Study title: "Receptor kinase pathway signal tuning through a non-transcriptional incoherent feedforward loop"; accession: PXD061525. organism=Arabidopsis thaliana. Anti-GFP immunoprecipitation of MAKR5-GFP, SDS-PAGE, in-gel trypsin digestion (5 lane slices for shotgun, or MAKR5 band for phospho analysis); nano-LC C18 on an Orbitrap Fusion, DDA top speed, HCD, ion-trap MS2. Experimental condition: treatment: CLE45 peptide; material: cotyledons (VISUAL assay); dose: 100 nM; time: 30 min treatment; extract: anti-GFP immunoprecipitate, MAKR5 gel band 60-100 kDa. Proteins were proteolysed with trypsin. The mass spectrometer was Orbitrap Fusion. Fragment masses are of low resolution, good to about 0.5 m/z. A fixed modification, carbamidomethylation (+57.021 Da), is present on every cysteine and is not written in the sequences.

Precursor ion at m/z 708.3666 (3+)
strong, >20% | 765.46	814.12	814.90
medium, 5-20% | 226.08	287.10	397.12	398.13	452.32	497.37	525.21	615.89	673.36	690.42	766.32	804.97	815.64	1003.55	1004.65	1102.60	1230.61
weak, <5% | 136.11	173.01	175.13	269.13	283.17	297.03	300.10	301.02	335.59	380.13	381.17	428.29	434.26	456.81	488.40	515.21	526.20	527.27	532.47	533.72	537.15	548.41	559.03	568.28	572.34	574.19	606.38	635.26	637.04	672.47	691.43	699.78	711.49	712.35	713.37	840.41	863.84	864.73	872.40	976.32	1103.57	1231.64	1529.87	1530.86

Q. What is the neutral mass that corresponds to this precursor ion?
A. Applying (m/z − 1.00728) × 3 yields 2122.078 Da.

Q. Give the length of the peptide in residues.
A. Peptide length = 18 residues.

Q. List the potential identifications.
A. DGPQVPPSDKVYEYILFR - 0.99

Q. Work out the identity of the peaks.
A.
136.11 → immonium Y
173.01 → b2
175.13 → y1
380.13 → b4-H2O
381.17 → b4-NH3
398.13 → b4
497.37 → b5
548.41 → y4
615.89 → y9^2+
711.49 → y5
765.46 → y12^2+
804.97 → y13-H2O^2+
814.12 → y13^2+
840.41 → y6
976.32 → y16^2+
1003.55 → y7
1230.61 → y9
1231.64 → y9 13C
1529.87 → y12
1530.86 → y12 13C

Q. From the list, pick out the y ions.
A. y1, y4, y5, y6, y7, y9, y12, y13 and y16.

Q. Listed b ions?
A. b2, b4 and b5.

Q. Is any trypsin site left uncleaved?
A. 1, C-terminal to K10.

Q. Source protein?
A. Protein decapping 5 (DCP5, Q9C658), residues 62 to 79 (shared; other genes: 1).